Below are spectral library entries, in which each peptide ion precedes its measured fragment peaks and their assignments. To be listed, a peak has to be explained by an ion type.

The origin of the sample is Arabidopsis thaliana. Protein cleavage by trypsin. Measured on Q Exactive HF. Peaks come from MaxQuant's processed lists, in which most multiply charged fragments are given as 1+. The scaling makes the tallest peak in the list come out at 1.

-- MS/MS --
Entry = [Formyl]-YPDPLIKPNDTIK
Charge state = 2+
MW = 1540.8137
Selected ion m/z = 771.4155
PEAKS
(129.102 0.09) (y1-H2O+) / (130.086 0.06) (y1-NH3+) /
(136.076 0.06) (imm(Y)) / (147.113 0.10) (y1+) /
(183.149 0.08) (PL-CO internal) / (211.144 0.09) (PL internal) /
(213.087 0.11) (PD internal) / (260.197 0.04) (y2+) /
(289.118 0.12) (b2+) / (324.229 0.05) (PLI internal) /
(361.245 0.04) (y3+) / (404.145 0.09) (b3+) /
(501.197 0.17) (b4+) / (586.287 0.06) (a5+) /
(614.283 0.12) (b5+) / (669.356 0.07) (y6-H2O+) /
(687.368 0.26) (y6+) / (815.463 0.22) (y7+) /
(928.546 0.13) (y8+) / (1138.683 0.87) (y10+) /
(1253.706 0.06) (y11+) / (1350.763 0.10) (y12+) /
(1541.822 1.00) (prec+)
How sure: high, 90%

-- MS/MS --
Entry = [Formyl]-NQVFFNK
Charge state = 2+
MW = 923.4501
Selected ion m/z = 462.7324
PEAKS
(72.081 0.52) (imm(V)) / (84.081 0.27) (imm(K-NH3)) /
(87.056 0.18) (imm(N)) / (120.081 0.54) (imm(F)) /
(129.102 0.77) (y1-H2O+) / (130.087 0.19) (y1-NH3+) /
(143.045 0.21) (b1+) / (147.113 0.44) (y1+) /
(243.109 0.20) (a2+) / (244.130 0.17) (y2-NH3+) /
(253.093 0.42) (b2-H2O+) / (254.077 0.34) (b2-NH3+) /
(261.156 0.70) (y2+) / (271.104 0.87) (b2+) /
(370.173 0.20) (b3+) / (408.225 0.46) (y3+) /
(453.726 0.22) (prec-H2O++) / (555.293 1.00) (y4+) /
(654.360 0.25) (y5+)
How sure: high, 85%

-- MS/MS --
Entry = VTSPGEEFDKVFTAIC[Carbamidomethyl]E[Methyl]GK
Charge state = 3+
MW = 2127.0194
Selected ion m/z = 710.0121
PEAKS
(157.097 0.04) (SP-CO internal) / (173.128 0.22) (a2+) /
(183.113 0.16) (b2-H2O+) / (185.092 0.04) (SP internal) /
(201.123 0.14) (b2+) / (204.134 0.07) (y2+) /
(270.145 0.15) (b3-H2O+) / (413.167 0.03) (PGEE internal) /
(417.176 0.07) (IC[Carbamidomethyl]E[Methyl] internal) / (507.224 0.15) (y4+) /
(620.308 0.07) (y5+) / (675.261 0.03) (PGEEFD internal) /
(691.342 0.11) (y6+) / (714.865 0.03) (y12++) /
(792.390 0.16) (y7+) / (843.907 0.04) (y14++) /
(939.461 0.20) (y8+) / (1038.526 0.07) (y9+) /
(1166.613 0.03) (y10+) / (1557.753 0.05) (y13+) /
(1743.824 0.22) (y15+) / (1822.857 0.03) (y16-H2O+) /
(1840.877 1.00) (y16+) / (1909.895 0.12) (y17-H2O+) /
(1927.908 0.67) (y17+) / (2028.956 0.20) (y18+)
How sure: high, 90%

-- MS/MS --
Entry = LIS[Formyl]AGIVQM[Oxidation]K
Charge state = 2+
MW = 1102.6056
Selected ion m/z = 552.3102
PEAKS
(86.097 0.67) (imm(L/I)) / (129.103 0.05) (y1-H2O+) /
(130.086 0.02) (y1-NH3+) / (147.113 0.04) (y1+) /
(199.180 1.00) (a2+) / (227.175 0.24) (b2+) /
(229.119 0.02) (IS[Formyl] internal) / (294.149 0.08) (y2+) /
(342.203 0.04) (b3+) / (357.175 0.06) (IS[Formyl]AG internal) /
(373.204 0.03) (y7-NH3++) / (404.196 0.06) (y3-H2O+) /
(405.180 0.05) (y3-NH3+) / (422.204 0.07) (y3+) /
(457.276 0.03) (y4-CH4SO+) / (521.277 0.12) (y4+) /
(543.801 0.04) (prec-NH3++) / (627.384 0.04) (y6-CH4SO+) /
(634.361 0.03) (y5+) / (691.380 0.09) (y6+) /
(762.414 0.05) (y7+) / (813.446 0.21) (y8-CH4SO+) /
(859.433 0.18) (y8-H2O+) / (877.445 0.34) (y8+) /
(990.521 0.03) (y9+)
How sure: high, 90%